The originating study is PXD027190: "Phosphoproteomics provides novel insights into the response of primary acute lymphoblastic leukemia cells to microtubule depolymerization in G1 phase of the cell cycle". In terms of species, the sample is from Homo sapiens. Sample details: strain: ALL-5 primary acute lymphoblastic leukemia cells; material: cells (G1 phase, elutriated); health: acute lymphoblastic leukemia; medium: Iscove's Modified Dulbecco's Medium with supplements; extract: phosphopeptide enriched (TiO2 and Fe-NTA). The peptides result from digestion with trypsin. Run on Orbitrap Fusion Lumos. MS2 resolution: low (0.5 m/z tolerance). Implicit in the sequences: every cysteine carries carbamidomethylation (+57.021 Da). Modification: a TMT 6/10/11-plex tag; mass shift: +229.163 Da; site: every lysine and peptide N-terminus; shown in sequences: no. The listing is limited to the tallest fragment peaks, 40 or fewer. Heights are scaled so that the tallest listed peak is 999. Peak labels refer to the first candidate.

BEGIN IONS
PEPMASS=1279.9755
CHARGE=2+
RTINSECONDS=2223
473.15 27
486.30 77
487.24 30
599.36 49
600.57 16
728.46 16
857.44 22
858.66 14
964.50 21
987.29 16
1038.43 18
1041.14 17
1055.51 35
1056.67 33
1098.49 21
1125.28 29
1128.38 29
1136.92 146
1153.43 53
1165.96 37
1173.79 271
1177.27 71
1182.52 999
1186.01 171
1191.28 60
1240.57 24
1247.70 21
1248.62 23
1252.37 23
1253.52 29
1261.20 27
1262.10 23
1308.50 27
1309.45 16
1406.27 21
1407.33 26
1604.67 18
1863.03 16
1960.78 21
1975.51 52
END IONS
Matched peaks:
473.15 b2
486.30 y4
487.24 y4 isotope
599.36 y5
728.46 y6
857.44 y7
964.50 b6
1055.51 y9-H3PO4
1153.43 y9
1308.50 b9-H3PO4
1309.45 b9-H3PO4 isotope
1406.27 b9
1604.67 b11-H3PO4
1975.51 b14-H3PO4
Candidates, best first:
  QDCCGNCS[Phospho]DS[Phospho]EEELPTRL, probability 90%
Mods: phosphorylation on S8 and phosphorylation on S10 | Calculated mass: 2557.9365 Da | Share of listed intensity explained: 18% | Bonds covered: 7 of 17 | Organism: Homo sapiens